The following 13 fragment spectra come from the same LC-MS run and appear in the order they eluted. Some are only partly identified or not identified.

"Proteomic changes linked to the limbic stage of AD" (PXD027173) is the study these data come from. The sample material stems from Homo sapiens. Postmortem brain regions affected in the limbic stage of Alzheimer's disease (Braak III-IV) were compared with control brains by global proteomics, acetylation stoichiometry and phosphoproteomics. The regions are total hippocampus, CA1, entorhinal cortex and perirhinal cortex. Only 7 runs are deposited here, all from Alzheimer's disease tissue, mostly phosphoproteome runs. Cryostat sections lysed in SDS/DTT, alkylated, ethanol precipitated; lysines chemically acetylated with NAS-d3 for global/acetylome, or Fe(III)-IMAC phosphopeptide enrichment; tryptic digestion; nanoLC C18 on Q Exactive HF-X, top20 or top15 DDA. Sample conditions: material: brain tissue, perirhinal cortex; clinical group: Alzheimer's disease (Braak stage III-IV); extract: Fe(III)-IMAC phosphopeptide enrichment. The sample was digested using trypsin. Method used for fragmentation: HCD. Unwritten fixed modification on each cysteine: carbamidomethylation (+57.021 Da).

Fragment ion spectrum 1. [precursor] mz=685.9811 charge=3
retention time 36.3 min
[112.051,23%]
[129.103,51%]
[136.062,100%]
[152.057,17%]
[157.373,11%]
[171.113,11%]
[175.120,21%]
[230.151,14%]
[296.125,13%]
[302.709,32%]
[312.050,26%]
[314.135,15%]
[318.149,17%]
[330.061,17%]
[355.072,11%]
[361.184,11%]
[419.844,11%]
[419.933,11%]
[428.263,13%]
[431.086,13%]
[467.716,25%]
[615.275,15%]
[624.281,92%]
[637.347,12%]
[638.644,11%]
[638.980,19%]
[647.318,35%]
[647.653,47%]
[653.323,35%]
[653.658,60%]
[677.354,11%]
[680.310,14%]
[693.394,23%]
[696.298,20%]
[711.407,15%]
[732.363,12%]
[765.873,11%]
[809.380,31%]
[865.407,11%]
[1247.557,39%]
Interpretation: KTS(+79.97)EGIIPTDSDNEKGER
Confidence: 85%
Runners-up: KT(+79.97)SEGIIPTDSDNEKGER (5%)
PTMs: phosphorylation on S3; Formula: C80H135N24O37P; Monoisotopic mass: 2054.9158 Da; From protein: Phosphatidylinositol 3,4,5-trisphosphate-dependent Rac exchanger 2 protein (PREX2, Q70Z35); Protein's organism: Homo sapiens; Observed mass: 2054.921 Da
Peak identities (top candidate): y(1) 175.120, b(2) 230.151, internal PTD-18 296.125, internal PTD 314.135, y(3) 361.184, y(8)^2 467.716, y(11)-18^2 615.275, y(11)^2 624.281, p-98^3 653.323, p-98^3 iso1 653.658, p-17^3 680.310, b(6) 696.298, b(7)-98 711.407, y(6) 732.363, y(14)^2 765.873, b(7) 809.380, y(11) 1247.557

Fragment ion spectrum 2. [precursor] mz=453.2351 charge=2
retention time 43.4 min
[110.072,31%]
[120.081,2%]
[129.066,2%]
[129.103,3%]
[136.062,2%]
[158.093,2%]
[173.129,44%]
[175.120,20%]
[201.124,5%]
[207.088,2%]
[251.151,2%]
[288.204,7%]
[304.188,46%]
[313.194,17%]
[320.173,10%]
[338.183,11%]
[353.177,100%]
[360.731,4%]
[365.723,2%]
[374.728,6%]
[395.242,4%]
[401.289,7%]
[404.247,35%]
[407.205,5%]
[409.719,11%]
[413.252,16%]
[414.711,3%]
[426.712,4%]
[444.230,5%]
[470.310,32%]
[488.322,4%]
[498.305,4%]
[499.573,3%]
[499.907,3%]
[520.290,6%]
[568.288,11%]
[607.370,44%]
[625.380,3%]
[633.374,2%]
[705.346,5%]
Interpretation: SLHS(+79.97)IIR
Confidence: 99%
PTMs: phosphorylation on S4; Formula: C36H65N12O13P; Monoisotopic mass: 904.4532 Da; From protein: Tubulin--tyrosine ligase-like protein 12 (TTLL12, Q14166); Protein's organism: Homo sapiens; Observed mass: 904.456 Da
Peak identities: imm H 110.072, y(1)-17 158.093, a(2) 173.129, y(1) 175.120, b(2) 201.124, internal LH 251.151, y(2) 288.204, y(5)-98^2 304.188, b(3)-18 320.173, b(3) 338.183, y(5)^2 353.177, y(6)-98^2 360.731, y(3) 401.289, p-98^2 404.247, b(4)-98 407.205, y(6)^2 409.719, p-18^2 444.230, y(4)-98 470.310, b(5)-98 520.290, y(4) 568.288, y(5)-98 607.370, b(6)-98 633.374, y(5) 705.346

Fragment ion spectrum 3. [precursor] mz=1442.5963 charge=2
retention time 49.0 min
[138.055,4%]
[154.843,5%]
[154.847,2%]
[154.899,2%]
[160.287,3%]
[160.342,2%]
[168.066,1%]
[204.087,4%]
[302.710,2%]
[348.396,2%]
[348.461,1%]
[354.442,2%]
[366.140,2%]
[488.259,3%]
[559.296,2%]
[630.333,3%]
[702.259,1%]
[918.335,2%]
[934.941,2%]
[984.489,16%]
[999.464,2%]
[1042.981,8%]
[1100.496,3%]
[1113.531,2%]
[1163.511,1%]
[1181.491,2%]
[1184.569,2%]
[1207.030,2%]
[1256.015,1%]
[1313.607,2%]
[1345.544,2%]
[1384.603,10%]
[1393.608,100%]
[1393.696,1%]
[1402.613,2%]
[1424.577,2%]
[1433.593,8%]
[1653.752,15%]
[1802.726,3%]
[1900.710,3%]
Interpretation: (+42.01)-TTESGS(+79.97)DSESKPDQEAEPQEAAGAQGR
Confidence: 75%
Runners-up: (+42.01)-TTES(+79.97)GSDSESKPDQEAEPQEAAGAQGR (20%)
From protein: Band 4.1-like protein 3 (EPB41L3, Q9Y2J2); Protein's organism: Homo sapiens; Observed mass: 2883.178 Da
Peak identities (top candidate): y(5) 488.259, y(6) 559.296, y(7) 630.333, b(7)-98 702.259, b(9)-98 918.335, y(18)^2 934.941, y(10) 984.489, y(19)^2 999.464, y(20)^2 1042.981, y(21)^2 1100.496, y(11) 1113.531, y(23)-98^2 1163.511, y(12) 1184.569, y(24)-98^2 1207.030, y(24)^2 1256.015, y(13) 1313.607, b(13)-98 1345.544, p-98^2 1393.608, p-18^2 1433.593, y(16) 1653.752, b(17)-98 1802.726, b(17) 1900.710

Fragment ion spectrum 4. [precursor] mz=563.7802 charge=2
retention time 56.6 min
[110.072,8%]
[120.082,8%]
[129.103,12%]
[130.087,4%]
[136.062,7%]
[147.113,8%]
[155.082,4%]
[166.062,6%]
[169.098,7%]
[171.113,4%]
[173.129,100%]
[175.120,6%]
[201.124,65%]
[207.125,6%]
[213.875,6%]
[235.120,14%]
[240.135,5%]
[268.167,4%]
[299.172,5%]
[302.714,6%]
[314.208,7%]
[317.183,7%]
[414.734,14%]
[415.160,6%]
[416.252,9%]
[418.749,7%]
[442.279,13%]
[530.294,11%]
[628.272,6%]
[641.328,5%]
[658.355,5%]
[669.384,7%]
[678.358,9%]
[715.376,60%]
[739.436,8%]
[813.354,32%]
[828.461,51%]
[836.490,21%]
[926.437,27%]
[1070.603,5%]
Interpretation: SLLGQNVS(+79.97)TK
Confidence: 70%
Runners-up: SLLGQNVST(+79.97)K (30%)
From protein: Trafficking protein particle complex subunit 9 (TRAPPC9, Q96Q05); Protein's organism: Homo sapiens; Observed mass: 1125.546 Da
Peak identities (top candidate): y(1)-18 129.103, y(1)-17 130.087, y(1) 147.113, internal LG 171.113, a(2) 173.129, b(2) 201.124, internal LGQ 299.172, b(3) 314.208, y(3)-98 317.183, y(8)-98^2 414.734, y(3) 415.160, y(4)-98 416.252, y(5)-98 530.294, y(5) 628.272, y(6)-98 658.355, y(7)-98 715.376, y(7) 813.354, y(8)-98 828.461, y(8) 926.437

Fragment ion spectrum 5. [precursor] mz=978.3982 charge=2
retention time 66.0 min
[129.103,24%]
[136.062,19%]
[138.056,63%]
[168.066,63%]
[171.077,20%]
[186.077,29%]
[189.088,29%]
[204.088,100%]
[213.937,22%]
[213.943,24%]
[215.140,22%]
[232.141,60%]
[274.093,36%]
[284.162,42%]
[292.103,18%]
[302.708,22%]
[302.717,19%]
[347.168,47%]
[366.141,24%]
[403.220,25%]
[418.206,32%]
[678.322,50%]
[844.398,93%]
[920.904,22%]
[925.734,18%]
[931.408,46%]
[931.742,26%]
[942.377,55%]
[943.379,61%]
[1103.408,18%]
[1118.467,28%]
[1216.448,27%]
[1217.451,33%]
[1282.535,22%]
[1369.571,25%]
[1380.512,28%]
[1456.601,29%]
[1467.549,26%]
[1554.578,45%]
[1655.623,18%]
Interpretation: STLTSSYNCPS(+79.97)PYADGR
Confidence: 99%
PTMs: phosphorylation on S11; Formula: C78H119N22O33PS; Monoisotopic mass: 1954.7768 Da; From protein: Cadherin EGF LAG seven-pass G-type receptor 2 (CELSR2, Q9HCU4); Protein's organism: Homo sapiens; Observed mass: 1954.782 Da
Peak identities: b(2)-18 171.077, b(2) 189.088, y(2) 232.141, b(3)-18 284.162, y(3) 347.168, b(4) 403.220, y(4) 418.206, y(6) 678.322, y(8)-98 844.398, y(8) 942.377, y(8) iso1 943.379, y(10)-98 1118.467, y(10) 1216.448, y(10) iso1 1217.451

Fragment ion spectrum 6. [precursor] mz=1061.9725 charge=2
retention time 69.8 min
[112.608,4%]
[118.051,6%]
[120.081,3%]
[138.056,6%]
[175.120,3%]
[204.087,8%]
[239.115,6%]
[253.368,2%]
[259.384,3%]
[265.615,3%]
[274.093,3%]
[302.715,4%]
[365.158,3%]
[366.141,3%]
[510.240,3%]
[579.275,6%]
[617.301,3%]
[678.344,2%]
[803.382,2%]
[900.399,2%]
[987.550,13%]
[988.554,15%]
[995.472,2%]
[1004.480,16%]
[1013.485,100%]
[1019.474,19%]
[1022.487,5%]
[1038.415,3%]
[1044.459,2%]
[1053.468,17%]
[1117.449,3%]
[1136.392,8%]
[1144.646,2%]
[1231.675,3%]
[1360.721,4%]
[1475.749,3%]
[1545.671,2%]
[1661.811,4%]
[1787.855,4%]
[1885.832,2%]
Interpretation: HTGSGEDES(+79.97)GVPVLVTSESR
Confidence: 65%
Runners-up: HTGS(+79.97)GEDESGVPVLVTSESR (20%)
From protein: Ankyrin-2 (ANK2, Q01484); Protein's organism: Homo sapiens; Observed mass: 2121.930 Da
Peak identities (top candidate): y(1) 175.120, b(2) 239.115, b(4)-18 365.158, y(5) 579.275, y(6) 678.344, y(9) 987.550, y(9) iso1 988.554, b(11)-98 1038.415, p-17^2 1053.468, b(11) 1136.392

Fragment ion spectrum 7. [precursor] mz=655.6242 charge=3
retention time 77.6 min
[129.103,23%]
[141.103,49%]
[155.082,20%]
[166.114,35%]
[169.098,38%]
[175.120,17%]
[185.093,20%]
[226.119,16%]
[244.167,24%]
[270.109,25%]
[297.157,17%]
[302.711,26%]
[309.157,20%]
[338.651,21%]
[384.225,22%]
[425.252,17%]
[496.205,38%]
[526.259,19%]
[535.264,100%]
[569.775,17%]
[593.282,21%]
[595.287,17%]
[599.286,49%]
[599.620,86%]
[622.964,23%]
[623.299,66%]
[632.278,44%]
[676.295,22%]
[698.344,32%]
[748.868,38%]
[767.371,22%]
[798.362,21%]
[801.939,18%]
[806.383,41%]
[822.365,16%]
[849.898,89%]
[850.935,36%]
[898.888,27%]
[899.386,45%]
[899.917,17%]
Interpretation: APSDTGSLS(+79.97)PPWDQDRR
Confidence: 95%
PTMs: phosphorylation on S9; Formula: C79H122N25O32P; Monoisotopic mass: 1963.8425 Da; From protein: Melanoma inhibitory activity protein 2 (MIA2, Q96PC5); Protein's organism: Homo sapiens; Observed mass: 1963.851 Da
Peak identities: a(2) 141.103, y(2)^2 166.114, b(2) 169.098, y(1) 175.120, internal PS 185.093, y(8)-18^2 526.259, y(8)^2 535.264, y(9)-98^2 569.775, p-98^3 622.964, y(12)-98^2 698.344, y(13)-98^2 748.868, b(9)-98 798.362, y(14)-98^2 806.383, y(15)-98^2 849.898, y(15)^2 898.888, y(15)^2 iso1 899.386

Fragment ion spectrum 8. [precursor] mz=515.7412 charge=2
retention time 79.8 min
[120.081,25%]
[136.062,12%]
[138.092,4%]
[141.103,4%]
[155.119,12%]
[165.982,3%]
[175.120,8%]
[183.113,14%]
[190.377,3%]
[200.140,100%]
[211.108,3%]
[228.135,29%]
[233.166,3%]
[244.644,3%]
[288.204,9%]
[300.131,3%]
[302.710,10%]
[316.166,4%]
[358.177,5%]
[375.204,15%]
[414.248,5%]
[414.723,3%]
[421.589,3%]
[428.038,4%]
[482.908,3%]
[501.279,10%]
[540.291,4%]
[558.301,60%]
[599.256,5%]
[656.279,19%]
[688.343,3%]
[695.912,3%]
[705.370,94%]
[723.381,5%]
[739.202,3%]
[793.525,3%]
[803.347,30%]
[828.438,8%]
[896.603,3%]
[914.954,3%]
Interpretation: NLFGSGS(+79.97)LR
Confidence: 90%
Runners-up: NLFGS(+79.97)GSLR (10%)
PTMs: phosphorylation on S7; Formula: C41H68N13O16P; Monoisotopic mass: 1029.4645 Da; From protein: Kinesin-like protein KIF1A (KIF1A, Q12756); Protein's organism: Homo sapiens; Observed mass: 1029.468 Da
Peak identities (top candidate): imm F 120.081, y(1) 175.120, a(2) 200.140, b(2)-17 211.108, b(2) 228.135, y(2) 288.204, y(5)^2 300.131, b(3)-17 358.177, b(3) 375.204, y(4)-98 414.248, y(5)-98 501.279, y(6)-98 558.301, y(5) 599.256, y(6) 656.279, y(7)-98 705.370, y(7) 803.347

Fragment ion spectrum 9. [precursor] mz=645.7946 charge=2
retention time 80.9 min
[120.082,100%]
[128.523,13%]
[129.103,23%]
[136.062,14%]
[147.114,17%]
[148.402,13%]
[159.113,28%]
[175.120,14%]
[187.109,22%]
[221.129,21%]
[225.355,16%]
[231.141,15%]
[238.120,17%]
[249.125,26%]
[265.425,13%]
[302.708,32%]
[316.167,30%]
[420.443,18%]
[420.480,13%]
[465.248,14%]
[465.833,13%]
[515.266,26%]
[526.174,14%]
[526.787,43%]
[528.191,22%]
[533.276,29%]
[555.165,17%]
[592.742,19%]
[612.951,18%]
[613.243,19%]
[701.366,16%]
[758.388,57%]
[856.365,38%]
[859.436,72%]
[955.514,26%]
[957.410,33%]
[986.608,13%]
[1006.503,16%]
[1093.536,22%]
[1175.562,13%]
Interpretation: VSFTGS(+79.97)VPTGMK
Confidence: 55%
Runners-up: VSFTGSVPT(+79.97)GMK (40%)
From protein: 4-trimethylaminobutyraldehyde dehydrogenase (ALDH9A1, P49189); Protein's organism: Homo sapiens; Observed mass: 1289.575 Da
Peak identities (top candidate): imm F 120.082, y(1)-18 129.103, y(1) 147.114, a(2) 159.113, b(2) 187.109, internal FT-28 221.129, internal FT 249.125, b(3)-18 316.167, y(5)-18 515.266, y(5) 533.276, y(7)-98 701.366, y(8)-98 758.388, y(8) 856.365, y(9)-98 859.436, y(9) 957.410, y(10)-98 1006.503, y(11)-98 1093.536

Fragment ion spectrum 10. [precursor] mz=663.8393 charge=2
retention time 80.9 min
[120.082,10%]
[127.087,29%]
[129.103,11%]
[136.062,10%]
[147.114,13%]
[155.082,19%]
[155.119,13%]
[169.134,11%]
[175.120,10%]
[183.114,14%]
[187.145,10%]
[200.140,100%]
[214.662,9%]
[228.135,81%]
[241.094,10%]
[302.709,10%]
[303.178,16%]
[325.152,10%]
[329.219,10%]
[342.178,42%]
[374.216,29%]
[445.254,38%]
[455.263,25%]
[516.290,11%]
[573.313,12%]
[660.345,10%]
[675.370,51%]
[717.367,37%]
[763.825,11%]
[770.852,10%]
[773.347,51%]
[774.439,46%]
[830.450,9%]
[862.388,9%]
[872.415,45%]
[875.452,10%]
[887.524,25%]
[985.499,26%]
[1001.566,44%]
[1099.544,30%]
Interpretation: NLNLVSSTAS(+79.97)IK
Confidence: 85%
Runners-up: NLNLVSS(+79.97)TASIK (5%); NLNLVSST(+79.97)ASIK (5%)
PTMs: phosphorylation on S10; Formula: C53H96N15O22P; Monoisotopic mass: 1325.6592 Da; From protein: Rho GTPase-activating protein 35 (ARHGAP35, Q9NRY4); Protein's organism: Homo sapiens; Observed mass: 1325.664 Da
Peak identities (top candidate): y(1)-18 129.103, y(1) 147.114, a(2) 200.140, b(2) 228.135, b(3)-17 325.152, y(3)-98 329.219, b(3) 342.178, b(4) 455.263, y(7)-98 675.370, y(7) 773.347, y(8)-98 774.439, y(8) 872.415, y(9)-98 887.524, y(9) 985.499, y(10)-98 1001.566, y(10) 1099.544

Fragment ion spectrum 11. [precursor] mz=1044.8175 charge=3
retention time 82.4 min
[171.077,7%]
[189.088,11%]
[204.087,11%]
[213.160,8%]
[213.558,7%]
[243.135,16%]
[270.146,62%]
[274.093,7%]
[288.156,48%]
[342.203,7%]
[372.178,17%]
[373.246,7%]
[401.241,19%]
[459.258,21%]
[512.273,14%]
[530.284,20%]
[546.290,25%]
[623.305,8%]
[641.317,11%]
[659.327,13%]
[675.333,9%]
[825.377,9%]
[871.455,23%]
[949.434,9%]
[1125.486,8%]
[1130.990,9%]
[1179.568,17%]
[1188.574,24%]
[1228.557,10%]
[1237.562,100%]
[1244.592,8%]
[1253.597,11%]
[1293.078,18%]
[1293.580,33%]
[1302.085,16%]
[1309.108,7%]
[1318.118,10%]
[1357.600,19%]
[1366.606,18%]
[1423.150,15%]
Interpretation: STVLEEPVQEDATQETHISS(+79.97)PVESPSQK
Confidence: 60%
Runners-up: STVLEEPVQEDATQETHIS(+79.97)SPVESPSQK (25%)
From protein: Ankyrin repeat and sterile alpha motif domain-containing protein 1B (ANKS1B, Q7Z6G8); Protein's organism: Homo sapiens; Observed mass: 3131.431 Da
Peak identities (top candidate): b(2)-18 171.077, b(2) 189.088, internal VL 213.160, internal LE 243.135, b(3)-18 270.146, b(3) 288.156, internal VLE 342.203, internal LEE 372.178, a(4) 373.246, b(4) 401.241, y(4) 459.258, b(5)-18 512.273, b(5) 530.284, y(5) 546.290, b(6)-18 641.317, b(6) 659.327, y(6) 675.333, y(8) 871.455, y(10) 1125.486, y(20)-17^2 1130.990, y(22)-98^2 1188.574, y(22)-18^2 1228.557, y(22)^2 1237.562, y(23)-18^2 1293.078, y(23)-17^2 1293.580, y(23)^2 1302.085, y(24)^2 1366.606, y(25)^2 1423.150

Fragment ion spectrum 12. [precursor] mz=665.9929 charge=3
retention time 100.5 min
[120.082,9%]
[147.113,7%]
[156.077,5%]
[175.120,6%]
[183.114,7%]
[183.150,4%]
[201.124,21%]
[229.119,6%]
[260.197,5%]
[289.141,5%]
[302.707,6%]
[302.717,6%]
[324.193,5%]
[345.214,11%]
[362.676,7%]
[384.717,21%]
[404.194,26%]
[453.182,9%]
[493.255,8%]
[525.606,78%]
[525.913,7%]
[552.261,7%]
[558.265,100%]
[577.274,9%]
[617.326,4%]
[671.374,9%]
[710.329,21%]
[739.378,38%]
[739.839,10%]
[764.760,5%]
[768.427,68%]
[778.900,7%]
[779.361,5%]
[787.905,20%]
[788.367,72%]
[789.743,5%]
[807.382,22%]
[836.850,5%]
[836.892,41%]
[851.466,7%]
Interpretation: (-17.03)-QVLPPGTSHFT(+79.97)PPQTPTK
Confidence: 70%
Runners-up: (-17.03)-QVLPPGTS(+79.97)HFTPPQTPTK (15%)
From protein: Caskin-1 (CASKIN1, Q8WXD9); Protein's organism: Homo sapiens; Observed mass: 1994.957 Da
Peak identities (top candidate): imm F 120.082, y(1) 147.113, a(2) 183.114, b(3) 324.193, y(3) 345.214, y(7)^2 384.717, y(15)^3 558.265, internal PPGTSH 577.274, y(6) 671.374, y(14)-98^2 739.378, y(13)^2 739.839, y(7) 768.427, y(14)-18^2 779.361, y(15)-98^2 787.905, y(14)^2 788.367, y(15)^2 836.892, y(8)-98 851.466

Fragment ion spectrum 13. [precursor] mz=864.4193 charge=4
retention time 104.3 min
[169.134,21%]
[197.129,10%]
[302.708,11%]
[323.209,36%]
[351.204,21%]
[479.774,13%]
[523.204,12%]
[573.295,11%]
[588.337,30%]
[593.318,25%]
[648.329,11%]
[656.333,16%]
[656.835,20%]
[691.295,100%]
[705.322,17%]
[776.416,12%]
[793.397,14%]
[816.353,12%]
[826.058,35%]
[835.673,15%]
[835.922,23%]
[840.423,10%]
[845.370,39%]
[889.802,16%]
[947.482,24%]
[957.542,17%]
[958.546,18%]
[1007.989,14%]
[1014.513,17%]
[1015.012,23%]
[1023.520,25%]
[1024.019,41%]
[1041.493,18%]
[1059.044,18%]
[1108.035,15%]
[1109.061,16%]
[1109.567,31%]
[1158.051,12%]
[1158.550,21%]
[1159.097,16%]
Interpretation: RAS(+79.97)AGPAPGPVVTAEGLHPSLPS(+79.97)PTGNSTPLGSSK
Confidence: 85%
PTMs: phosphorylation on S3 and phosphorylation on S23; Formula: C142H234N42O54P2; Monoisotopic mass: 3453.6331 Da; From protein: TBC1 domain family member 10B (TBC1D10B, Q4KMP7); Protein's organism: Homo sapiens; Observed mass: 3453.648 Da
Peak identities: internal PV-28 169.134, internal PV 197.129, internal PGPV 351.204, b(5) 523.204, y(12)^2 573.295, y(6) 588.337, b(7)-98 593.318, y(14)-98^2 656.333, y(14)-98^2 iso1 656.835, b(7) 691.295, y(14)^2 705.322, y(8) 776.416, b(9) 845.370, y(10) 947.482, b(21)-18^2 1014.513, b(21)-18^2 iso1 1015.012, b(21)^2 1023.520, b(21)^2 iso1 1024.019, b(11) 1041.493, y(23)-98^2 1109.061, y(23)-98^2 iso1 1109.567, y(23)^2 1158.051, y(23)^2 iso1 1158.550